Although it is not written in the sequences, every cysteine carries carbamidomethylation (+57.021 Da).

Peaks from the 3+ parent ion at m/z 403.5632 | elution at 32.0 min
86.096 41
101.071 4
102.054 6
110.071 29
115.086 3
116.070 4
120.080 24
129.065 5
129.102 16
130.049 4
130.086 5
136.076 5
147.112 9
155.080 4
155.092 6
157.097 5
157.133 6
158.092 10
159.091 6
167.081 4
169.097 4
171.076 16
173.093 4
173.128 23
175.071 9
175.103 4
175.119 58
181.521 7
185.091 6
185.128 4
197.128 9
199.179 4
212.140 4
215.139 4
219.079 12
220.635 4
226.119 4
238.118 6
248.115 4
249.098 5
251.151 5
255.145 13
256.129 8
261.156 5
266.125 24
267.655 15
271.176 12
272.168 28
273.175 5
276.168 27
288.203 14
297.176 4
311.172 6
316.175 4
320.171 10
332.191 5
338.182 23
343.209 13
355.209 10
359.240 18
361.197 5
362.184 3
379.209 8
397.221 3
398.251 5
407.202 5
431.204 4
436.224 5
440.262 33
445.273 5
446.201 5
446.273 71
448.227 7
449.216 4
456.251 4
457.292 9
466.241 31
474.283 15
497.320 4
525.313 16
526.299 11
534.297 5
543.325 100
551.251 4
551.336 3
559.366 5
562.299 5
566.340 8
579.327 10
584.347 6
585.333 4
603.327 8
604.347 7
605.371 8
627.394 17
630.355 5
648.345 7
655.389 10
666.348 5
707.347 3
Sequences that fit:
#1 SLHQLSPSALR (prob. 99%)
Chemical formula: C52H89N17O16
Theoretical neutral mass: 1207.6673 Da
From protein: Uncharacterized protein (TGME49_284620, S8FB83)
Residues: 1965-1975
Protein's organism: Toxoplasma gondii
Measured neutral mass: 1207.668 Da
Order not shown by the fragments: S1-H3
Peak identities:
ion	m/z
immonium L/I	86.096
immonium Q	101.071
immonium H	110.071
internal-SP-28	157.097
internal-AL-28	157.133
y1-17	158.092
internal-SP-18	167.081
a2	173.128
y1	175.119
internal-SP	185.091
internal-AL	185.128
internal-PSA-18	238.118
internal-LH	251.151
internal-PSA	256.129
internal-HQ	266.125
y2-17	271.176
y5^2+	272.168
y2	288.203
b3-18	320.171
b3	338.182
y3	359.240
internal-LHQ	379.209
y4	446.273
b4-18	448.227
b4-17	449.216
b4	466.241
y5-18	525.313
y5-17	526.299
y5	543.325
b5-17	562.299
b5	579.327
y6	630.355
b6-18	648.345

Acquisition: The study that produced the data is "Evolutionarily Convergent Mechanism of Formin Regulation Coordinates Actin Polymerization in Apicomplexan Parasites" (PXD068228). Origin (species): Toxoplasma gondii ME49. Conditions of this sample: strain: ME49; extract: in-gel tryptic digest. Peptides were generated by digestion with trypsin. Measured on Orbitrap Eclipse.